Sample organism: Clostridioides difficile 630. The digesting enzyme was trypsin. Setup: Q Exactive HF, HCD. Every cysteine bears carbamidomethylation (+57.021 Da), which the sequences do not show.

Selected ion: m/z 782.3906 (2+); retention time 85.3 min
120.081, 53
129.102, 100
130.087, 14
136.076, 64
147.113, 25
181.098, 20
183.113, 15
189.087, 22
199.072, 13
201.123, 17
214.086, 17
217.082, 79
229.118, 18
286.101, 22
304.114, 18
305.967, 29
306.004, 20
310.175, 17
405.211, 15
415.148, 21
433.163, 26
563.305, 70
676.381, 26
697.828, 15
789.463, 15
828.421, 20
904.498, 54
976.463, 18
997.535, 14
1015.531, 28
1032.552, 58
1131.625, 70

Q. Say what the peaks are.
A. y(1)-H2O at 129.102, y(1)-NH3 at 130.087, y(1) at 147.113, internal IS-H2O at 183.113, a(2) at 189.087, b(2)-H2O at 199.072, internal IS at 201.123, b(2) at 217.082, internal EV at 229.118, b(3)-H2O at 286.101, b(3) at 304.114, b(4)-H2O at 415.148, b(4) at 433.163, y(5) at 563.305, y(6) at 676.381, y(7) at 789.463, y(8) at 904.498, y(9)-NH3 at 1015.531, y(9) at 1032.552, y(10) at 1131.625

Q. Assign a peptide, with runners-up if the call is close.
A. {"TN(+0.98)SEVQDIISSIEK": "secure"}

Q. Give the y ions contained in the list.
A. y1, y5, y6, y7, y8, y9 and y10.